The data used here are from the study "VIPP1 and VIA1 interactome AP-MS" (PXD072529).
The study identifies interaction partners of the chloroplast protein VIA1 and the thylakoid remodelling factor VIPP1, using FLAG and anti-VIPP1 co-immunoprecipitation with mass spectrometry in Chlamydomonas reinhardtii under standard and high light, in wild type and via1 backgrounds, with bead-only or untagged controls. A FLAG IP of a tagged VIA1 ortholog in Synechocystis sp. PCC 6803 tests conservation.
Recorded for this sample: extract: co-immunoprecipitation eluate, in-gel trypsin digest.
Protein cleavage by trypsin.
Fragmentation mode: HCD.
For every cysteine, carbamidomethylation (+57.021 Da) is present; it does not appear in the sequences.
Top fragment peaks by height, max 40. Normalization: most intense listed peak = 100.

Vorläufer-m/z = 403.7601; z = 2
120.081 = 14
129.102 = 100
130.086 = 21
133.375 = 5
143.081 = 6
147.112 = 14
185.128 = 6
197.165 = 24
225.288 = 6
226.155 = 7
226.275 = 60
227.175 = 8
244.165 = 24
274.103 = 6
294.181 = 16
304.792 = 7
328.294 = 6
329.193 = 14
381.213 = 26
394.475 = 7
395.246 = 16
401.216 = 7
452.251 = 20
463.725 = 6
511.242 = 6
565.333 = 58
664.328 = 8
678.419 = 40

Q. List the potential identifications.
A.
* KILASFK (prob. 0.99)

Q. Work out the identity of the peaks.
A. 120.081 -> Imm-F, 129.102 -> y1-H2O, 130.086 -> y1-NH3, 147.112 -> y1, 185.128 -> internal-LA, 227.175 -> internal-IL, 294.181 -> y2, 381.213 -> y3, 395.246 -> precursor-NH3^2+, 452.251 -> y4, 565.333 -> y5, 678.419 -> y6

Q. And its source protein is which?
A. Alanine aminotransferase (Q42685, Chlamydomonas reinhardtii), residues 139 to 145 (shared; other genes: 1).

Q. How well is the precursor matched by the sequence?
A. The calculated value is m/z 403.7604, and the resulting error is -0.7 ppm.